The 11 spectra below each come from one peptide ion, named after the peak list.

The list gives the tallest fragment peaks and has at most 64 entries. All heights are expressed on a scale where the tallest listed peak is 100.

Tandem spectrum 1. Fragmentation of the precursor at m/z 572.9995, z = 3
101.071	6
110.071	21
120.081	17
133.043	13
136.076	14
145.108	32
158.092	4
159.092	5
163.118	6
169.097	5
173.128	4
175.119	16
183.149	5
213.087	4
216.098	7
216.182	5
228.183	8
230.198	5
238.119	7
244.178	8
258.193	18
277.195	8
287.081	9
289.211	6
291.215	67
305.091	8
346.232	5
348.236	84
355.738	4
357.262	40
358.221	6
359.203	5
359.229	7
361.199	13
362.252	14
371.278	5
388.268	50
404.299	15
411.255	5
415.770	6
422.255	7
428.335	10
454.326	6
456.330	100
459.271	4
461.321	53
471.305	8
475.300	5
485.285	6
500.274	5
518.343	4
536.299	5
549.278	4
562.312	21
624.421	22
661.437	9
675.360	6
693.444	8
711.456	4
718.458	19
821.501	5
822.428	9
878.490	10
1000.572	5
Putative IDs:
  (itraq4)-LVVPASQC(cam)GSLIGK(itraq4) | 99%
Fragment annotation: b3+ = 456.33, y2+ = 348.24, y1+ = 291.22, y3+ = 461.32, b2+ = 357.26, whole tag = 145.11, b5+ = 624.42, y6+ = 718.46, b1+ = 258.19, imm(C(cam)) = 133.04, a3+ = 428.34, y7+ = 878.49, internal C(cam)GS-H2O = 287.08, y5+ = 661.44, internal C(cam)GS = 305.09, b6-H2O+ = 693.44, internal SQ = 216.10, imm(Q) = 101.07, internal PA = 169.10, a1+ = 230.20, b7-H2O+ = 821.50, b6+ = 711.46

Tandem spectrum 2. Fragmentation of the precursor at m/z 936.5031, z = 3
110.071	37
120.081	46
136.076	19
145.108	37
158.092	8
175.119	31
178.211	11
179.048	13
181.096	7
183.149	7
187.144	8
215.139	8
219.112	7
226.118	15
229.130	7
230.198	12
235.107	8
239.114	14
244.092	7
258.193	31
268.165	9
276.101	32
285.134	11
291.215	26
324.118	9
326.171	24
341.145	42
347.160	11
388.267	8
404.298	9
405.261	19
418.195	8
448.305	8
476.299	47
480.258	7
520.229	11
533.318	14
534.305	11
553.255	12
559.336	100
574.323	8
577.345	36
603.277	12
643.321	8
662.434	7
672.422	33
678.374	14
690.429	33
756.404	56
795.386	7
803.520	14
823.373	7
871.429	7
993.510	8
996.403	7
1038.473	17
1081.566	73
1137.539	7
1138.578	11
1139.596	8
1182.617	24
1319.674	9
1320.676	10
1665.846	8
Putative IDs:
  (itraq4)-LFATLLPQDPTFHTPLDLYAYAR | 99%
Fragment annotation: b4-H2O+ = 559.34, y9+ = 1081.57, y6+ = 756.40, b3+ = 476.30, imm(F) = 120.08, internal PQD = 341.15, imm(H) = 110.07, whole tag = 145.11, b4+ = 577.35, b5+ = 690.43, b5-H2O+ = 672.42, y1+ = 175.12, b1+ = 258.19, y10+ = 1182.62, internal PLD = 326.17, b2+ = 405.26, imm(Y) = 136.08, internal PQ = 226.12, b6+ = 803.52, internal HT = 239.11, a1+ = 230.20, internal FH = 285.13, y11+ M+1 = 1320.68, y11+ = 1319.67, internal YA = 235.11, internal TL = 215.14, a3+ = 448.31, y5+ = 643.32, internal TL-CO = 187.14, y1-NH3+ = 158.09, a5+ = 662.43, internal FA = 219.11, y4+ = 480.26, internal QD = 244.09, y7+ = 871.43, y2-NH3+ = 229.13

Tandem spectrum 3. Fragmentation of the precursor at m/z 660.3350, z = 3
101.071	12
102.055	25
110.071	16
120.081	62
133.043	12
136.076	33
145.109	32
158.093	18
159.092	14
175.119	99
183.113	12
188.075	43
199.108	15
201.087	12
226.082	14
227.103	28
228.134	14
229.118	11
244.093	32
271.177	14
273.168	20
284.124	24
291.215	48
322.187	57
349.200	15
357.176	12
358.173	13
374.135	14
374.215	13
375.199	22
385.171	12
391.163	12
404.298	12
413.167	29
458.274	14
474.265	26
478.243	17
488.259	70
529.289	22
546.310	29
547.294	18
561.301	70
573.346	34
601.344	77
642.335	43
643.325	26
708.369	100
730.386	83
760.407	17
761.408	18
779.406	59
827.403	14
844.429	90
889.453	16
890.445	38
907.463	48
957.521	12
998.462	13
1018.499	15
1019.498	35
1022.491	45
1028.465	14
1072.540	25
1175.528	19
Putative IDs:
  (itraq4)-QTNLENLDQAFSVAER | 99%
Fragment annotation: y6+ = 708.37, y1+ = 175.12, b6+ = 844.43, b5+ = 730.39, b4+ = 601.34, y5+ = 561.30, b3+ = 488.26, imm(F) = 120.08, y7+ = 779.41, y8+ = 907.46, y9+ = 1022.49, y8-NH3+ = 890.45, a4+ = 573.35, whole tag = 145.11, internal EN = 244.09, y4+ = 474.27, imm(E) = 102.06, b8+ = 1072.54, y3+ = 375.20, b1+ = 273.17, y1-NH3+ = 158.09, y8-H2O+ = 889.45, b6-NH3+ = 827.40, internal NL = 228.13, internal EN-H2O = 226.08, b2+ = 374.22, y3-NH3+ = 358.17, imm(Q) = 101.07, b7+ = 957.52, internal AE = 201.09, internal NLE = 357.18, internal LD = 229.12

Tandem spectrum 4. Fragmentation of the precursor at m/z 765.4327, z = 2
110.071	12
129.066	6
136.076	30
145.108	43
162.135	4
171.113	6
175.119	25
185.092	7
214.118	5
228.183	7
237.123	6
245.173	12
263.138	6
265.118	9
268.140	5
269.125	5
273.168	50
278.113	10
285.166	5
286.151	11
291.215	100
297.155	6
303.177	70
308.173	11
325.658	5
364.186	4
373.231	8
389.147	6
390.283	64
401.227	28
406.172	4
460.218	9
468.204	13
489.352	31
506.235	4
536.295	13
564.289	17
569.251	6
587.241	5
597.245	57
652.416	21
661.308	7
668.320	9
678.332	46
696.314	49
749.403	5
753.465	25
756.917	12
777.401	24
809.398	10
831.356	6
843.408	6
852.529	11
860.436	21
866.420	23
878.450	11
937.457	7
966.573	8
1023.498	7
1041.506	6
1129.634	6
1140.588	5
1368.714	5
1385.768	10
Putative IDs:
  (itraq4)-QQYNVTYVVK(itraq4) | 99%
Fragment annotation: y1+ = 291.22, y2+ = 390.28, b1+ = 273.17, b4+ = 678.33, whole tag = 145.11, y3+ = 489.35, imm(Y) = 136.08, b2+ = 401.23, y5+ = 753.47, b5+ = 777.40, b6-H2O+ = 860.44, y4+ = 652.42, b3+ = 564.29, a3+ = 536.30, a1+ = 245.17, precursor-NH3++ = 756.92, b6+ = 878.45, y6+ = 852.53, internal YN = 278.11, internal TY = 265.12, y7+ = 966.57, a2+ = 373.23, b7-H2O+ = 1023.50, b4-NH3+ = 661.31, b7+ = 1041.51, internal YV = 263.14, y8+ = 1129.63, internal TY-CO = 237.12, internal NV = 214.12, b8+ = 1140.59, a5+ = 749.40, internal QYN = 406.17, internal VTY = 364.19

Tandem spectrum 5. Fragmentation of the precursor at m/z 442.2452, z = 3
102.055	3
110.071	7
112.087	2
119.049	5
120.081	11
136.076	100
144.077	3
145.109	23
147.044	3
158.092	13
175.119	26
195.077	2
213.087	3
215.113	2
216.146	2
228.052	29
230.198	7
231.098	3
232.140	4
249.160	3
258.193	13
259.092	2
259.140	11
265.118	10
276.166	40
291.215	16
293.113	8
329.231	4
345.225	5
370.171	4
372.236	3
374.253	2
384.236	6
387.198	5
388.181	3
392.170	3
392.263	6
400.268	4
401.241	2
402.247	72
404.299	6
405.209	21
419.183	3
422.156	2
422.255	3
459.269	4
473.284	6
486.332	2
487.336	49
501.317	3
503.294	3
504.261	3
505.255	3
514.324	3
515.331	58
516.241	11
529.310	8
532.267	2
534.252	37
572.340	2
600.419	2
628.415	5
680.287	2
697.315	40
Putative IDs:
  (itraq4)-ISGLIYEETR | 99%
Fragment annotation: imm(Y) = 136.08, b3+ = 402.25, b4+ = 515.33, a4+ = 487.34, y2+ = 276.17, y5+ = 697.32, y4+ = 534.25, y1+ = 175.12, whole tag = 145.11, y3+ = 405.21, b1+ = 258.19, y1-NH3+ = 158.09, y2-NH3+ = 259.14, y4-H2O+ = 516.24, internal YE-CO = 265.12, internal YE = 293.11, a1+ = 230.20, b3-H2O+ = 384.24, b2+ = 345.23, y3-H2O+ = 387.20, b5+ = 628.42, imm(E) = 102.06, internal ET = 231.10, internal ET-H2O = 213.09, y3-NH3+ = 388.18, a3+ = 374.25, a5+ = 600.42, internal EE = 259.09, imm(R-NH3) = 112.09, y5-NH3+ = 680.29, internal YEE = 422.16

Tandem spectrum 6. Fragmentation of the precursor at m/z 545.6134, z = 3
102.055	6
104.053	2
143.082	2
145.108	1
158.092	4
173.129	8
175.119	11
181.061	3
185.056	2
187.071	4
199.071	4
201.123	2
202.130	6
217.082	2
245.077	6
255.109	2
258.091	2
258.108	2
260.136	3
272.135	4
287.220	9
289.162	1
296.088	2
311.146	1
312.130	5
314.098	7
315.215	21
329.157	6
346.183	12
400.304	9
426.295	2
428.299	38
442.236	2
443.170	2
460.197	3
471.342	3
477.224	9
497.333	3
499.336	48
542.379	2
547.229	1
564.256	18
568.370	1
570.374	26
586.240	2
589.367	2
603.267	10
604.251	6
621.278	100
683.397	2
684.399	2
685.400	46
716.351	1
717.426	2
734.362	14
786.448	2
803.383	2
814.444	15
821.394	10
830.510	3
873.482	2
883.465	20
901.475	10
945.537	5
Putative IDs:
  (itraq4)-GILAADESIGSMGNR | 99%
Fragment annotation: y6+ = 621.28, b4+ = 499.34, b6+ = 685.40, b3+ = 428.30, b5+ = 570.37, b2+ = 315.22, b8-H2O+ = 883.47, y5+ = 564.26, b7+ = 814.44, y7+ = 734.36, y3+ = 346.18, y1+ = 175.12, y8+ = 821.39, y6-H2O+ = 603.27, b8+ = 901.48, y4+ = 477.22, a2+ = 287.22, a3+ = 400.30, internal SI-CO = 173.13, y6-NH3+ = 604.25, internal DE = 245.08, b1+ = 202.13, imm(E) = 102.06, y3-NH3+ = 329.16, y2-NH3+ = 272.14, y1-NH3+ = 158.09, internal AD = 187.07, internal ES-H2O = 199.07, y4-NH3+ = 460.20, a4+ = 471.34, internal ES = 217.08, imm(M) = 104.05, a7+ = 786.45, a8+ = 873.48, internal AAD = 258.11, y8-H2O+ = 803.38, internal SI = 201.12, internal AA = 143.08, a5+ = 542.38, y5-NH3+ = 547.23, y7-H2O+ = 716.35, y2+ = 289.16, y6++ = 311.15, whole tag = 145.11

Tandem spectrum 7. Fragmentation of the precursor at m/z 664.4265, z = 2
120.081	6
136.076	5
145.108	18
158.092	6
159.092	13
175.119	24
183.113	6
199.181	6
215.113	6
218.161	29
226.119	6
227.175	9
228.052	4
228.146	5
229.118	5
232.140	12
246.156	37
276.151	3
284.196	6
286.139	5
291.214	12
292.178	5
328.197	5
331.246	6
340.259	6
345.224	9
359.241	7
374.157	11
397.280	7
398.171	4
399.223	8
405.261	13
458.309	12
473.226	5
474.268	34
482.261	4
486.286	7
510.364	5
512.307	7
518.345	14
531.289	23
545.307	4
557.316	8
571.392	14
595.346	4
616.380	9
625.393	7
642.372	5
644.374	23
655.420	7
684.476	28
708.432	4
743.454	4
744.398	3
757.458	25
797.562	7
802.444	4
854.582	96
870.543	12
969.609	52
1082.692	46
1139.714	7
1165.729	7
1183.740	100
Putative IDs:
  (itraq4)-TIDGILLLIGR | 99%
Fragment annotation: y8+ = 854.58, y9+ = 969.61, y10+ = 1082.69, b1+ = 246.16, b3+ = 474.27, a1+ = 218.16, y6+ = 684.48, b6+ = 757.46, y1+ = 175.12, b5+ = 644.37, b4+ = 531.29, whole tag = 145.11, y5+ = 571.39, b7+ = 870.54, y2+ = 232.14, y4+ = 458.31, internal IL = 227.18, a5+ = 616.38, y3+ = 345.22, internal IDGI = 399.22, y7+ = 797.56, b2+ = 359.24, precursor-H2O++ = 655.42, internal GILL = 397.28, y2-NH3+ = 215.11, internal GIL = 284.20, y1-NH3+ = 158.09, internal IL-CO = 199.18, a2+ = 331.25, internal ILL = 340.26, internal IDG = 286.14, internal ID = 229.12, y3-NH3+ = 328.20

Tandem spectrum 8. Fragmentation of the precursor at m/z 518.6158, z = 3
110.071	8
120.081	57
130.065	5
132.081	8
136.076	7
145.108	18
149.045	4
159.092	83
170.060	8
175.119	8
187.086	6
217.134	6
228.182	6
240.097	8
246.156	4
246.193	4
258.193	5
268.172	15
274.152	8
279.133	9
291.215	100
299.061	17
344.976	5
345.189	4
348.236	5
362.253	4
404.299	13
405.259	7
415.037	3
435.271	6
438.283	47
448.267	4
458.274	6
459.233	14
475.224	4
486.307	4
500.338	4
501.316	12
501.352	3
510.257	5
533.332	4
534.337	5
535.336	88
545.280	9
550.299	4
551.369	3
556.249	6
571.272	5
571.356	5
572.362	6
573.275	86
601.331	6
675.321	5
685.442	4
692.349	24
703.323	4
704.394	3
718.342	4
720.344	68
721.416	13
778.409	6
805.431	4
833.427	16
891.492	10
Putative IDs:
  (itraq4)-EANNFLWPFK(itraq4) | 99%
Fragment annotation: y1+ = 291.22, y3+ = 535.34, b4+ = 573.28, imm(W) = 159.09, b5+ = 720.34, imm(F) = 120.08, y2+ = 438.28, a5+ = 692.35, whole tag = 145.11, b6+ = 833.43, y3++ = 268.17, b3+ = 459.23, y4+ = 721.42, a4+ = 545.28, b1+ = 274.15, b4-NH3+ = 556.25, a1+ = 246.16, b2+ = 345.19, b5-NH3+ = 703.32, a6+ = 805.43, y4-NH3+ = 704.39

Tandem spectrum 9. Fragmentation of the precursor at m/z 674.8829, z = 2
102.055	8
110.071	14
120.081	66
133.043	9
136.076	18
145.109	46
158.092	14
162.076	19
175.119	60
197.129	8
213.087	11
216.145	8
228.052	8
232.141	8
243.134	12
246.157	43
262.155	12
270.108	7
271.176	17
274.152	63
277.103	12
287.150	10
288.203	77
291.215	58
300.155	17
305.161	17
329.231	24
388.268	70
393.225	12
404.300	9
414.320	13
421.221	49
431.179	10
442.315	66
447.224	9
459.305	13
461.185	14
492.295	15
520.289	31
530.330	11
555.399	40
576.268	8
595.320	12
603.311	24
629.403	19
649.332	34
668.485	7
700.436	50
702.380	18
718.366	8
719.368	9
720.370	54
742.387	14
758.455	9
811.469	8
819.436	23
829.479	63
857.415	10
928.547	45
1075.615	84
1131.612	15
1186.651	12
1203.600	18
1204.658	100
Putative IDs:
  (itraq4)-EFVEAVLELR | 99%
Fragment annotation: y9+ = 1075.62, y2+ = 288.20, imm(F) = 120.08, y7+ = 829.48, b1+ = 274.15, y1+ = 175.12, b5+ = 720.37, y6+ = 700.44, b2+ = 421.22, whole tag = 145.11, y8+ = 928.55, a1+ = 246.16, b4+ = 649.33, b3+ = 520.29, b6+ = 819.44, y5+ = 629.40, y2-NH3+ = 271.18, internal VEA = 300.16, a3+ = 492.30, y1-NH3+ = 158.09, internal LE = 243.13, a2+ = 393.23, y4+ = 530.33, internal FVEA = 447.22, imm(E) = 102.06, y7-H2O+ = 811.47

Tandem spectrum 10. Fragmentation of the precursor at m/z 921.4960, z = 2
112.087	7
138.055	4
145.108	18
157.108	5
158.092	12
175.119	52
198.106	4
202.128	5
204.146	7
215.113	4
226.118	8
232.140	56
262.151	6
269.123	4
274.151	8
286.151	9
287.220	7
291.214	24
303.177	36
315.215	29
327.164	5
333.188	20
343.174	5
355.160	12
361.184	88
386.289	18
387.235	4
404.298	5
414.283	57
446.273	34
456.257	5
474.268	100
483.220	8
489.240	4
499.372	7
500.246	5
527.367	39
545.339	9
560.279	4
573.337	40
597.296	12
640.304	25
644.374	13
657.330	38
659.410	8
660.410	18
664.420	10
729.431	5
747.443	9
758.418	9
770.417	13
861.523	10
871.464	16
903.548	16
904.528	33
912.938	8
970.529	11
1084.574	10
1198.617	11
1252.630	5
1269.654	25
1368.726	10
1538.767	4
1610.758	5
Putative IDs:
  (itraq4)-SELVANNVTLPAGEQR | 99%
Fragment annotation: b3+ = 474.27, b2+ = 361.18, b1+ = 232.14, y1+ = 175.12, b4+ = 573.34, y6+ = 657.33, y2+ = 303.18, a3+ = 446.27, y12+ = 1269.65, y6-NH3+ = 640.30, a2+ = 333.19, whole tag = 145.11, y8+ = 871.46, b5+ = 644.37, y7+ = 770.42, y1-NH3+ = 158.09, internal PAGE = 355.16, y9+ = 970.53, y11+ = 1198.62, y13+ = 1368.73, y10+ = 1084.57, b6+ = 758.42, a4+ = 545.34, y2-NH3+ = 286.15, internal PAG = 226.12, internal PAGEQ = 483.22, imm(R-NH3) = 112.09, a1+ = 204.15, b3-H2O+ = 456.26, b2-H2O+ = 343.17, y1-H2O+ = 157.11, y12-NH3+ = 1252.63, y4+ = 489.24, y5+ = 560.28

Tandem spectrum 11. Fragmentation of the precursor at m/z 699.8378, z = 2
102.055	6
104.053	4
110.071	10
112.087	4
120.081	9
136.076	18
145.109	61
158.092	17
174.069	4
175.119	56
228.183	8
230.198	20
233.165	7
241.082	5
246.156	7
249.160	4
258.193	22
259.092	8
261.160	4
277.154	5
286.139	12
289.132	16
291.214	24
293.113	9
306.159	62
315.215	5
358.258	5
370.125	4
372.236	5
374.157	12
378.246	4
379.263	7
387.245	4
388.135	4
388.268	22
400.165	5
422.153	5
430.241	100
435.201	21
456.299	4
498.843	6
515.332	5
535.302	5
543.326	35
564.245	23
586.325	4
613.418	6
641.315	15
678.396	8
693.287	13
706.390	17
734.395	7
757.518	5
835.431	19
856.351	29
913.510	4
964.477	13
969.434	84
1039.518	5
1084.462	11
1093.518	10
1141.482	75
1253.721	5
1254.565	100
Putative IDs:
  (itraq4)-LGDLYEEEMR | 99%
Fragment annotation: b3+ = 430.24, y7+ = 969.43, y9+ = 1141.48, y2+ = 306.16, whole tag = 145.11, y1+ = 175.12, b4+ = 543.33, y6+ = 856.35, y4+ = 564.25, b1+ = 258.19, y3+ = 435.20, a1+ = 230.20, b6+ = 835.43, imm(Y) = 136.08, b5+ = 706.39, y1-NH3+ = 158.09, y2-NH3+ = 289.13, b7+ = 964.48, y5+ = 693.29, internal GDL = 286.14, y8+ = 1084.46, b8+ = 1093.52, internal YE = 293.11, internal EE = 259.09, a5+ = 678.40, imm(E) = 102.06, a4+ = 515.33, internal YEE = 422.15, internal EE-H2O = 241.08, internal LY = 277.15, b2+ = 315.22, internal EEE = 388.14, imm(R-NH3) = 112.09, internal LY-CO = 249.16, imm(M) = 104.05, internal EEE-H2O = 370.13

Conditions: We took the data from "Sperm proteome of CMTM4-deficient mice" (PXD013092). Biological source: Mus musculus. The sample: material: sperm; itraq mix: Cmtm4 knockout and wild type. Enzyme used for proteolysis: trypsin. Mass spectrometer used: Q Exactive.